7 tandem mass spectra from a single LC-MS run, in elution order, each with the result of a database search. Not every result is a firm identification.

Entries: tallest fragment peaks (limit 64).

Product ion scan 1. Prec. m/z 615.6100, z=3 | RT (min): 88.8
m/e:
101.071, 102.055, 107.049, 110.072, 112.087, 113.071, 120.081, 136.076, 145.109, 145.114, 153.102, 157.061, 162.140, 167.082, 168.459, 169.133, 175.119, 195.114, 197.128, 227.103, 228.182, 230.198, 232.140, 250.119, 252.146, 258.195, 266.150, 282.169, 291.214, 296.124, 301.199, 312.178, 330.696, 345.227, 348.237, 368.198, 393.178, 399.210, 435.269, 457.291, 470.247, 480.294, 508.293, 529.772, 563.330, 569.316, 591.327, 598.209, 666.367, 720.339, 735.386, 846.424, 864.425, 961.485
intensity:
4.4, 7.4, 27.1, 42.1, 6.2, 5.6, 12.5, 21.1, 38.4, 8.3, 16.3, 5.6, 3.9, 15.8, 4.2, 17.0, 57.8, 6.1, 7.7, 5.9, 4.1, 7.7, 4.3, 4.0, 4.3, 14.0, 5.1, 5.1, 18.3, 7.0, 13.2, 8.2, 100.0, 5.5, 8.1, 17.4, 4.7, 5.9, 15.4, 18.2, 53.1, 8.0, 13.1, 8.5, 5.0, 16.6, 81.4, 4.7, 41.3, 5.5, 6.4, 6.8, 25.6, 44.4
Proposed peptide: [iTRAQ4plex]-ISYT[Phospho]PPES[Phospho]PVASHR
Conf.: 99%
Neutral mass: 1843.808 Da
Assigned peaks: b4-H3PO4 at 591.327; y1 at 175.119; y4 at 470.247; y9-H3PO4 at 961.485; immonium H at 110.072; y6 at 666.367; tag ion at 145.109; y8-H3PO4 at 864.425; immonium Y at 136.076; y7-H3PO4 2+ at 368.198; internal PV-CO at 169.133; y5 at 569.316; b1 at 258.195; b3 at 508.293; y10-H3PO4 2+ at 529.772; y2 at 312.178; a3 at 480.294; a1 at 230.198; internal PV at 197.128; immonium E at 102.055; y7-H3PO4 at 735.386; immonium R-NH3 at 112.087; internal PP at 195.114; internal PE at 227.103; y3 at 399.210; b2 at 345.227

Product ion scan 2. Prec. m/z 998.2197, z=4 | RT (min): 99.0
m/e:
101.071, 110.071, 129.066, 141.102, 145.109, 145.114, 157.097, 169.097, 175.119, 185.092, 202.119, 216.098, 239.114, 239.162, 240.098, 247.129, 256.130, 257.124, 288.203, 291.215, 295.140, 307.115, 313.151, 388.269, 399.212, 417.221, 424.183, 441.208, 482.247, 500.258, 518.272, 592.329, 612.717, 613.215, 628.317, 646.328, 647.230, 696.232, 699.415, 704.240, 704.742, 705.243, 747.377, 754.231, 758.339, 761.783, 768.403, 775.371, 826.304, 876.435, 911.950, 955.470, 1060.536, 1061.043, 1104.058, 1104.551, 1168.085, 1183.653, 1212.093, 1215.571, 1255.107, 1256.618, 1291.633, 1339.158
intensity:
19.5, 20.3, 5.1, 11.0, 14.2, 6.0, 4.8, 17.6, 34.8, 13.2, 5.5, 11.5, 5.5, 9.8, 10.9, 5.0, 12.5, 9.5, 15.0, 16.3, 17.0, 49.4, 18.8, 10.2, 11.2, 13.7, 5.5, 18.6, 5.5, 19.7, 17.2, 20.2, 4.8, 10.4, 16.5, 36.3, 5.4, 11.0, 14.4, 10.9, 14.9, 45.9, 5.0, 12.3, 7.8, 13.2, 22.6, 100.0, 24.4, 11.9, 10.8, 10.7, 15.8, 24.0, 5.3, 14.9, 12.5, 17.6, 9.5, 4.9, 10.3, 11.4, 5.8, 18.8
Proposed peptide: [iTRAQ4plex]-ANSTQEPSQQPASSGASPLSASEGPES[Phospho]PGSSRPSVAGLR
Conf.: 90%
Neutral mass: 3988.850 Da
Assigned peaks: b6 at 775.371; b5 at 646.328; y1 at 175.119; y22-H3PO4 2+ 13C at 1061.043; y16-H3PO4 2+ at 768.403; y12 2+ at 592.329; b4-H2O at 500.258; immonium Q at 101.071; y29-H3PO4 2+ at 1339.158; internal PSQ at 313.151; internal PSQQ at 441.208; y12 at 1183.653; internal PA at 169.097; b4 at 518.272; internal PSQ-H2O at 295.140; b5-H2O at 628.317; y22-H3PO4 2+ at 1060.536; y2 at 288.203; y7 at 699.415; tag ion at 145.109; b3 at 417.221; internal PS at 185.092; internal PAS at 256.130; y25-H3PO4 2+ at 1168.085; y18-H3PO4 2+ at 876.435; internal SQ at 216.098; b3-H2O at 399.212; internal PA-CO at 141.102; y19-H3PO4 2+ at 911.950; y20-H3PO4 2+ at 955.470; y27-H3PO4 2+ at 1255.107; internal QQ at 257.124; b6-NH3 at 758.339; y23-H3PO4 2+ at 1104.058; internal GA at 129.066; a6 at 747.377; b10 at 1215.571; internal PS-CO at 157.097

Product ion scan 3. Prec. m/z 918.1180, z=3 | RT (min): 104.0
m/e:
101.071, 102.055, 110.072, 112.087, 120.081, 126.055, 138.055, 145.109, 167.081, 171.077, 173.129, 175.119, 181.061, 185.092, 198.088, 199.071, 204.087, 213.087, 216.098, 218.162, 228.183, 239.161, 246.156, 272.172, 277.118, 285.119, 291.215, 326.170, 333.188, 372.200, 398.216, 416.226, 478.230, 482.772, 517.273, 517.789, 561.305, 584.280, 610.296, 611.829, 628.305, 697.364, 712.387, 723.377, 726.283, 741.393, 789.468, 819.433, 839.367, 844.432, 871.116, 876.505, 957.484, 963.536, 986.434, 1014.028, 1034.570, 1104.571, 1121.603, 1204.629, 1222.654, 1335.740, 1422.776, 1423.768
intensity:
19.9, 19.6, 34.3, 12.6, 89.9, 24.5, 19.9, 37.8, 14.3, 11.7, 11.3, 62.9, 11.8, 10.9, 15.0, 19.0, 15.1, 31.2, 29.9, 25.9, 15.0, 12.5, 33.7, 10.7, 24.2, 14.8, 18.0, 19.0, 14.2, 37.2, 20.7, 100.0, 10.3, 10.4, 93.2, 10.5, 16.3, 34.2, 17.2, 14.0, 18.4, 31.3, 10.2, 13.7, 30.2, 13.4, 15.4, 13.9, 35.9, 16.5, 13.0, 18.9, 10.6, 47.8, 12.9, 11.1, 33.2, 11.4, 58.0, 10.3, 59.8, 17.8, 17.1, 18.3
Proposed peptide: [iTRAQ4plex]-TTS[Phospho]PDLFESQSLTSASSK[iTRAQ4plex]PSSAR
Conf.: 70%
Not ruled out: [iTRAQ4plex]-TT[Phospho]SPDLFESQSLTSASSK[iTRAQ4plex]PSSAR (15%); [iTRAQ4plex]-T[Phospho]TSPDLFESQSLTSASSK[iTRAQ4plex]PSSAR (10%)
The doubt is over which residue is modified.
Neutral mass: 2751.332 Da
Assigned peaks for the first candidate: b3-H3PO4 at 416.226; y5 at 517.273; immonium F at 120.081; y1 at 175.119; y11 at 1222.654; y10 at 1121.603; y8 at 963.536; tag ion at 145.109; b6 at 839.367; b1 at 246.156; y9 at 1034.570; internal PD at 213.087; b5 at 726.283; internal SQ at 216.098; a1 at 218.162; internal FE at 277.118; immonium Q at 101.071; immonium E at 102.055; internal PDL at 326.170; y7 at 876.505; b5-H3PO4 at 628.305; y13 13C at 1423.768; y12 at 1335.740; y13 at 1422.776; y10 2+ at 561.305; y6 at 789.468; internal SQ-H2O at 198.088; internal PS-H2O at 167.081; y3 at 333.188; y11 2+ at 611.829; y15 2+ at 819.433; b6-H3PO4 at 741.393; b7 at 986.434; immonium R-NH3 at 112.087; y10-NH3 at 1104.571; y18 2+ at 1014.028; internal PS at 185.092; y17 2+ at 957.484; y9 2+ at 517.789

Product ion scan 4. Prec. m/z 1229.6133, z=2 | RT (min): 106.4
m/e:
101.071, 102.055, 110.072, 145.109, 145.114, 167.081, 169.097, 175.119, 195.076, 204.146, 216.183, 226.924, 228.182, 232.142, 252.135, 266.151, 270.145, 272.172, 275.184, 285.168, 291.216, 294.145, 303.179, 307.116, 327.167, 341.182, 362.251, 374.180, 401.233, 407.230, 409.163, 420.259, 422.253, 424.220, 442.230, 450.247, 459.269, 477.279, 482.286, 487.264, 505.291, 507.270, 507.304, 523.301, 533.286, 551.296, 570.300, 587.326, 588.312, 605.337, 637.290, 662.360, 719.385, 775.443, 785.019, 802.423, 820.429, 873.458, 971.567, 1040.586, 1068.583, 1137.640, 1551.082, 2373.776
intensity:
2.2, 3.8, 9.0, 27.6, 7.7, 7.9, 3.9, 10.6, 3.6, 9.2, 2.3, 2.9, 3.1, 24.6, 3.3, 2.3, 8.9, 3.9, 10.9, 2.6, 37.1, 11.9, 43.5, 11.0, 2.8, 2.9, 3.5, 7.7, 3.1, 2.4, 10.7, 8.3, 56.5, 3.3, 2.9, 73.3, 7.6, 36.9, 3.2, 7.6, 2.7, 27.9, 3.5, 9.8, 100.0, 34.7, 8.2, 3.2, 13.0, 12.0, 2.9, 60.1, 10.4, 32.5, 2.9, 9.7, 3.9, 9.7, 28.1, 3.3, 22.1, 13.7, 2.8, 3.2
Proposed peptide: [iTRAQ4plex]-SAFTPATATGSSPS[Phospho]PVLGQGEK[iTRAQ4plex]
Conf.: 85%
Not ruled out: [iTRAQ4plex]-SAFTPATATGSS[Phospho]PSPVLGQGEK[iTRAQ4plex] (10%)
The doubt is over which residue is modified.
Neutral mass: 2457.212 Da
Assigned peaks for the first candidate: b4-H2O at 533.286; b3 at 450.247; y5 at 662.360; a3 at 422.253; b2 at 303.179; y1 at 291.216; y3 at 477.279; b4 at 551.296; y6 at 775.443; y8 at 971.567; tag ion at 145.109; b1 at 232.142; y10-H3PO4 at 1137.640; y4-NH3 at 588.312; y4 at 605.337; a2 at 275.184; b6 at 719.385; a4 at 523.301; b8-H2O at 873.458; b7-H2O at 802.423; a1 at 204.146; internal TPA at 270.145; y2 at 420.259; y3-H2O at 459.269; internal PA at 169.097; b7 at 820.429; immonium E at 102.055; internal TPA-H2O at 252.135; y9-H3PO4 at 1040.586; y4-H2O at 587.326; internal PATAT at 442.230; internal PATA at 341.182; b2-H2O at 285.168; immonium Q at 101.071

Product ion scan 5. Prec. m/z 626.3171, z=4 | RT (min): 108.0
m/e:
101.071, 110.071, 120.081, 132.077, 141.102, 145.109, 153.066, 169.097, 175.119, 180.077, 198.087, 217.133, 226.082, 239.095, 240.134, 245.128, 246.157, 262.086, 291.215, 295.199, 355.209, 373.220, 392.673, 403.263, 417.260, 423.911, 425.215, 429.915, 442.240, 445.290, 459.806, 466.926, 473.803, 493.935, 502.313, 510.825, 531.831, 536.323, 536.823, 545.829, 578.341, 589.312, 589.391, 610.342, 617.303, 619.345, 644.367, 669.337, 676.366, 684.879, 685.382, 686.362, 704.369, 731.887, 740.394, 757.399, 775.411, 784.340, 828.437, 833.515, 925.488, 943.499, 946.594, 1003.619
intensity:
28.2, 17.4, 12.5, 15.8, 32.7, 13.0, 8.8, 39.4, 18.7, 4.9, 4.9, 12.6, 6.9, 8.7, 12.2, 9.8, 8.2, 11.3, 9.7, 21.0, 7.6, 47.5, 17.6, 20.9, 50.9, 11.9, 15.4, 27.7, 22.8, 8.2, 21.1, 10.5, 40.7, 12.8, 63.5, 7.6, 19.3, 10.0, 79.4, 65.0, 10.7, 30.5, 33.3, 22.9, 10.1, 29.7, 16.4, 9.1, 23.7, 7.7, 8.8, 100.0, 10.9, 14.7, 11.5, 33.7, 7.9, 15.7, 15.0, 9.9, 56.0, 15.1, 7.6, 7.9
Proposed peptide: [iTRAQ4plex]-TAK[iTRAQ4plex]PFLGSM[Oxidation]NQPAAPFS[Phospho]PTR
Conf.: 98%
Neutral mass: 2501.239 Da
Assigned peaks: y6-H3PO4 at 686.362; b8-H2O 2+ at 536.823; b8 2+ at 545.829; b7 2+ at 502.313; y9-H3PO4 at 925.488; b5 2+ at 417.260; y3 at 373.220; b6 2+ at 473.803; internal PA at 169.097; y7-H3PO4 at 757.399; b3 at 589.391; internal PA-CO at 141.102; y5-H3PO4 at 589.312; b9 2+ at 619.345; immonium Q at 101.071; b10 2+ at 676.366; b9-H2O 2+ at 610.342; y4-H3PO4 at 442.240; b3 2+ at 295.199; y1 at 175.119; y6 2+ at 392.673; y6 at 784.340; y8-H3PO4 at 828.437; b11-NH3 2+ at 731.887; tag ion at 145.109; internal PF-CO at 217.133; immonium F at 120.081; internal PAA at 240.134; b11 2+ at 740.394; internal M[Oxidation]N at 262.086; b5 at 833.515; internal PF at 245.128; b1 at 246.157; b7 at 1003.619; y3-H2O at 355.209; b6 at 946.594

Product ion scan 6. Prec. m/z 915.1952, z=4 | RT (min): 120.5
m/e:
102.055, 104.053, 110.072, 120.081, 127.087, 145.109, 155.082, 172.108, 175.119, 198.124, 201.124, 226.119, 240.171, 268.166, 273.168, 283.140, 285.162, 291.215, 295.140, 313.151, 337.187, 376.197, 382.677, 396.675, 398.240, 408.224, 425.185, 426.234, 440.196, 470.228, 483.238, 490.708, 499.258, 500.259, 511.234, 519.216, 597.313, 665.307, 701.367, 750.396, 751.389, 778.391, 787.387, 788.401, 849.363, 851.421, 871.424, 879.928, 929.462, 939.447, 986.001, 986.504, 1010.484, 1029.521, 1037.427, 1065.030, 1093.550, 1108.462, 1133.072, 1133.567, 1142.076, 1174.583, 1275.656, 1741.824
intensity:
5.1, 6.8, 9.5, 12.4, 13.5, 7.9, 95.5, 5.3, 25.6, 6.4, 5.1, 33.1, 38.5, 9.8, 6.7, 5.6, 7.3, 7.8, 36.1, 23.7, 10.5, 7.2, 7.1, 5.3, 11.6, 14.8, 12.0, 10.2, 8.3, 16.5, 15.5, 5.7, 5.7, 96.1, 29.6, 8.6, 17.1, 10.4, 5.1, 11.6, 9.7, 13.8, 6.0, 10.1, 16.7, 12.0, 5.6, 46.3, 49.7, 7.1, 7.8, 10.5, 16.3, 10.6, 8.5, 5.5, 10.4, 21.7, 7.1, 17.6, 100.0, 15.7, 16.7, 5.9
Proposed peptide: [iTRAQ4plex]-QSGT[Phospho]PPGMGAPGIPGASIVGGAGGREPSTTSGGGQLNR
Conf.: 75%
Not ruled out: [iTRAQ4plex]-QS[Phospho]GTPPGMGAPGIPGASIVGGAGGREPSTTSGGGQLNR (25%)
The doubt is over which residue is modified.
Neutral mass: 3656.752 Da
Assigned peaks for the first candidate: y25 2+ at 1142.076; b4-H3PO4 at 500.259; internal PG at 155.082; y20 2+ at 929.462; y19 2+ at 879.928; internal GAP at 226.119; internal PPGMGA at 511.234; y1 at 175.119; internal PGAS at 313.151; b10 at 1108.462; y25-NH3 2+ at 1133.567; b5-H3PO4 at 597.313; y28 2+ at 1275.656; b7 at 849.363; b10-H3PO4 at 1010.484; y12 at 1174.583; internal PG-CO at 127.087; y18 2+ at 851.421; y22 2+ at 1029.521; y21 2+ 13C at 986.504; y24 2+ at 1093.550; internal PGASI at 426.234; y8 at 788.401; internal PGI at 268.166; b7-H3PO4 at 751.389; b9 at 1037.427; internal PPGMG at 440.196; tag ion at 145.109; y21 2+ at 986.001; b9-H3PO4 at 939.447; y25-H2O 2+ at 1133.072; immonium M at 104.053; b1 at 273.168; y16 2+ at 787.387; y19-NH3 at 1741.824; internal GAPG at 283.140; y23 2+ at 1065.030; internal SI at 201.124; immonium E at 102.055; y7 at 701.367

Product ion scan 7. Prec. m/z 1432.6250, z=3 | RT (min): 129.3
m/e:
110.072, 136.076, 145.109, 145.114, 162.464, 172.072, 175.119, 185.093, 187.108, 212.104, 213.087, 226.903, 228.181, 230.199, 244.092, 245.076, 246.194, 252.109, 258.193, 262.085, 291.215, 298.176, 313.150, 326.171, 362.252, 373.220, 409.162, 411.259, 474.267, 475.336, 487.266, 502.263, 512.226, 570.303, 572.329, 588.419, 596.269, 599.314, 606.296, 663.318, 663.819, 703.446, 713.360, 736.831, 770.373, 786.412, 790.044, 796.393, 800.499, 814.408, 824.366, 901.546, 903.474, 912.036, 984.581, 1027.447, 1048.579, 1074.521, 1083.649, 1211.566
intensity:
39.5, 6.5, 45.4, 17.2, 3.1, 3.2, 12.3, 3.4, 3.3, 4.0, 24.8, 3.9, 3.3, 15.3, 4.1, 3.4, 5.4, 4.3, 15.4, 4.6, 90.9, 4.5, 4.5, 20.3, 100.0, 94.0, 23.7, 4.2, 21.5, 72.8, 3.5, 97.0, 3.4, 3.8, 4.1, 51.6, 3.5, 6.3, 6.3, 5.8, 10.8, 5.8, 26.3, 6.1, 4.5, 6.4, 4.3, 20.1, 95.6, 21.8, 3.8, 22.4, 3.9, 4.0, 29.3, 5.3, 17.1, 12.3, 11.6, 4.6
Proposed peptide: [iTRAQ4plex]-IDEPNTPYHNM[Oxidation]IGDDEDAYSDS[Phospho]EGNEVM[Oxidation]TPDILAK[iTRAQ4plex]
Conf.: 45%
Not ruled out: [iTRAQ4plex]-IDEPNTPYHNM[Oxidation]IGDDEDAYS[Phospho]DSEGNEVM[Oxidation]TPDILAK[iTRAQ4plex] (40%); [iTRAQ4plex]-IDEPNTPYHNM[Oxidation]IGDDEDAY[Phospho]SDSEGNEVM[Oxidation]TPDILAK[iTRAQ4plex] (10%)
The doubt is over which residue is modified.
Neutral mass: 4294.853 Da
Assigned peaks for the first candidate: y2 at 362.252; b3 at 502.263; y6 at 800.499; b2 at 373.220; y1 at 291.215; y3 at 475.336; y4 at 588.419; tag ion at 145.109; immonium H at 110.072; y8-CH4SO at 984.581; b5 at 713.360; internal PD at 213.087; y7 at 901.546; b6 at 814.408; a3 at 474.267; internal PDI at 326.171; b6-H2O at 796.393; y8 at 1048.579; b1 at 258.193; a1 at 230.199; b8 at 1074.521; y9-CH4SO at 1083.649; immonium Y at 136.076; a6 at 786.412; b9 2+ at 606.296; b4 at 599.314; b11 2+ at 736.831; b10 2+ at 663.318; y5 at 703.446; internal NM[Oxidation] at 262.085; internal PNT at 313.150; internal HN at 252.109; internal NE at 244.092; internal PN at 212.104; internal DE at 245.076; internal PD-CO at 185.093; internal PYHN at 512.226; internal GN at 172.072

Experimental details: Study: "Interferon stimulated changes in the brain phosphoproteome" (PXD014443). The sample analysed here came from Mus musculus. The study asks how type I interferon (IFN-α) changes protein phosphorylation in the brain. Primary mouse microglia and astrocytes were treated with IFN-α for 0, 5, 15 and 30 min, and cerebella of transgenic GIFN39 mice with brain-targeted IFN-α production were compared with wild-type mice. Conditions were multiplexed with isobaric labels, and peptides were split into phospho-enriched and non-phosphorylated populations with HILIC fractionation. Recorded for this sample: material: primary astrocytes; extract: singly phosphorylated peptides; fraction: 2. Digested with trypsin. Measured on Q Exactive.